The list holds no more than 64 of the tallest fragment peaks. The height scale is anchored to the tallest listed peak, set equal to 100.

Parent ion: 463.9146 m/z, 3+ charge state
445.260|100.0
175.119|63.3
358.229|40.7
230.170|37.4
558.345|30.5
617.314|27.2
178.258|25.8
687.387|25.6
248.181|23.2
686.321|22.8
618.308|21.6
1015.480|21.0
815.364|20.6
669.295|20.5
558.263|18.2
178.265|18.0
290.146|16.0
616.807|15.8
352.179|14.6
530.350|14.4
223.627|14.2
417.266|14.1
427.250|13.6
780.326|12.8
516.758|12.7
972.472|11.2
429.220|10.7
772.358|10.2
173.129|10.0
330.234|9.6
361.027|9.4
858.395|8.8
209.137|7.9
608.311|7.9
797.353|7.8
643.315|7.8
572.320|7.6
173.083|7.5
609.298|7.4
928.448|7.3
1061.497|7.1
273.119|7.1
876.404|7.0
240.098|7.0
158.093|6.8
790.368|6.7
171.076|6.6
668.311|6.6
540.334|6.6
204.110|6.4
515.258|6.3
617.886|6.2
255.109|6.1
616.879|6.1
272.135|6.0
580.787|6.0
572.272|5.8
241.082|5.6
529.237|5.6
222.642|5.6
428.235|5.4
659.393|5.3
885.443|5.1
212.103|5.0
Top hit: [+229.1629]-QSLEQERDR (very strong)
Mods: a TMT 6/10/11-plex tag on the N-terminus
Chemical formula: C53[13C]4H97N18[15N]O21
Calculated monoisotopic mass: 1388.7211 Da
Error: +0.6 ppm
Explained intensity: 60%
Cleavages seen: 7 of 8
Order not shown by the fragments: Q5-E6
Fragment assignments:
y1: 175.119
y2: 290.146
y3 2+: 223.627
y5 2+: 352.179
y8 2+: 516.758
b1: 358.229
b2: 445.260
b3: 558.345
b4: 687.387
b8 2+: 608.311
y1-NH3: 158.093
y2-H2O: 272.135
y2-NH3: 273.119
y3-NH3: 429.220
y4-NH3: 558.263
y5-NH3: 686.321
y6-NH3: 815.364
y7-NH3: 928.448
y8-NH3: 1015.480
b2-H2O: 427.250
b2-NH3: 428.235
b3-H2O: 540.334
a1: 330.234
a2: 417.266
a3: 530.350
a4: 659.393
internal-QERD: 529.237
cleaved tag: 230.170

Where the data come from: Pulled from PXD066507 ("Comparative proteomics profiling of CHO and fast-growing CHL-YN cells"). Origin (species): Cricetulus griseus. For digestion, trypsin was used. Data were collected with HCD fragmentation on Orbitrap Fusion Lumos.